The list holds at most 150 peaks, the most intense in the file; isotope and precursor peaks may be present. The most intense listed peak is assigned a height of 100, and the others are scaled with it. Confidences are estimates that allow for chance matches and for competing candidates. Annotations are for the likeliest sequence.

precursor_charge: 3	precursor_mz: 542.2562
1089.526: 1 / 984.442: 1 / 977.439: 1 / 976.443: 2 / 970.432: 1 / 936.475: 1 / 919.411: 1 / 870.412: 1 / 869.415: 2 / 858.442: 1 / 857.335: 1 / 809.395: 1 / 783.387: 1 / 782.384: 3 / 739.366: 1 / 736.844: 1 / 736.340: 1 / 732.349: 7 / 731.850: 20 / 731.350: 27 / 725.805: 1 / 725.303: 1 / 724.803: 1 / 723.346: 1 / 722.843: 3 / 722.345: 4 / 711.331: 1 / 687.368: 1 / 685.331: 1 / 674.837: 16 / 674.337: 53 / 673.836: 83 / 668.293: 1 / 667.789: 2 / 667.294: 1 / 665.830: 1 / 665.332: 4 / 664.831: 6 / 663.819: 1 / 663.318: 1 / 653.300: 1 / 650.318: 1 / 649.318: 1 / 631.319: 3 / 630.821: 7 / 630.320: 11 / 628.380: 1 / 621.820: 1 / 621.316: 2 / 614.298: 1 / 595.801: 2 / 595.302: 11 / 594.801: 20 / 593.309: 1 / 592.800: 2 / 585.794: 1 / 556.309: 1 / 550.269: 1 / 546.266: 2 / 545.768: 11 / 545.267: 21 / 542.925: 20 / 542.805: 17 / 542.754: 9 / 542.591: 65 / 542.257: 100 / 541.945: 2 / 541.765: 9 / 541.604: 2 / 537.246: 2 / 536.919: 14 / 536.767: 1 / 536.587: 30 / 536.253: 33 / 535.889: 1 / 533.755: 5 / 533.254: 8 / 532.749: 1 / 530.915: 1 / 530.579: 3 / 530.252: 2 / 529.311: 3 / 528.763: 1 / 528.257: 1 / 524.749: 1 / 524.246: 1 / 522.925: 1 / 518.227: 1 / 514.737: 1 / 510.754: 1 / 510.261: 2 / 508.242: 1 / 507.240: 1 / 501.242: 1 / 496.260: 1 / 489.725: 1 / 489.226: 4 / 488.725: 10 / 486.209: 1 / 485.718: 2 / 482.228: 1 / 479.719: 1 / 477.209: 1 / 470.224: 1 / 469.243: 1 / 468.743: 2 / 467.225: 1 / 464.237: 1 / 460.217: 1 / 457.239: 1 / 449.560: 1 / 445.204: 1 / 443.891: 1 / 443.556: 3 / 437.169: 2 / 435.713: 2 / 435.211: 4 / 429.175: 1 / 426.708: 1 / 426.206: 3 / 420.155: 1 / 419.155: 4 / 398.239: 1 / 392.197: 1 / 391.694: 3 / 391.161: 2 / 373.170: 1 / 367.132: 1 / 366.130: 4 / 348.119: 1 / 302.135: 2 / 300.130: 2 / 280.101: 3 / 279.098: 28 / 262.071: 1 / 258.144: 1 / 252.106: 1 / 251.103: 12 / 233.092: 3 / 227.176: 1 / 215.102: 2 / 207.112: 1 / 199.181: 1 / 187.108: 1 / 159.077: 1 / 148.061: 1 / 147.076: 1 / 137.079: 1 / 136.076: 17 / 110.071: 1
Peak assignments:
* 110.071 = immonium H
* 136.076 = immonium Y
* 137.079 = immonium Y iso1
* 159.077 = int. SA
* 251.103 = a(2)
* 252.106 = a(2) iso1
* 258.144 = int. SAV
* 279.098 = b(2)
* 280.101 = b(2) iso1
* 300.130 = y(3)
* 348.119 = b(3)-H2O
* 366.130 = b(3)
* 367.132 = b(3) iso1
* 373.170 = int. DSAV
* 419.155 = b(4)-H2O
* 420.155 = b(4)-H2O iso1
* 437.169 = b(4)
* 449.560 = y(13)+++
* 460.217 = y(8)++
* 479.719 = y(9)-H2O++
* 488.725 = y(9)++
* 489.226 = y(9)++ iso1
* 489.725 = y(9)++ iso2
* 518.227 = b(5)-H2O
* 536.253 = prec-H2O+++
* 536.587 = prec-H2O+++ iso1
* 536.919 = prec-H2O+++ iso2
* 542.257 = prec+++
* 542.591 = prec+++ iso1
* 542.925 = prec+++ iso2
* 545.267 = y(10)++
* 545.768 = y(10)++ iso1
* 546.266 = y(10)++ iso2
* 550.269 = y(5)
* 621.316 = y(12)-H2O++
* 621.820 = y(12)-H2O++ iso1
* 630.320 = y(12)++
* 630.821 = y(12)++ iso1
* 631.319 = y(12)++ iso2
* 649.318 = b(6)
* 650.318 = b(6) iso1
* 663.318 = b(12)++
* 663.819 = b(12)++ iso1
* 664.831 = y(13)-H2O++
* 665.332 = y(13)-H2O++ iso1
* 665.830 = y(13)-H2O++ iso2
* 673.836 = y(13)++
* 674.337 = y(13)++ iso1
* 674.837 = y(13)++ iso2
* 722.345 = y(14)-H2O++
* 722.843 = y(14)-H2O++ iso1
* 723.346 = y(14)-H2O++ iso2
* 731.350 = y(14)++
* 731.850 = y(14)++ iso1
* 732.349 = y(14)++ iso2
* 976.443 = y(9)
* 977.439 = y(9) iso1
* 1089.526 = y(10)
Peptide call: YDSAVLGTMHLHHGS (confidence 99%)
Elemental formula: C70H105N21O22S | Theoretical neutral mass: 1623.7464 Da | Bond coverage: 9 of 14

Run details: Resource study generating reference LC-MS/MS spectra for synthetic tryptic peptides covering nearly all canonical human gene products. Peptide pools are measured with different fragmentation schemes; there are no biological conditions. Conditions of this sample: run type: standard. Ions fragmented via HCD. Origin: chemical peptide synthesis.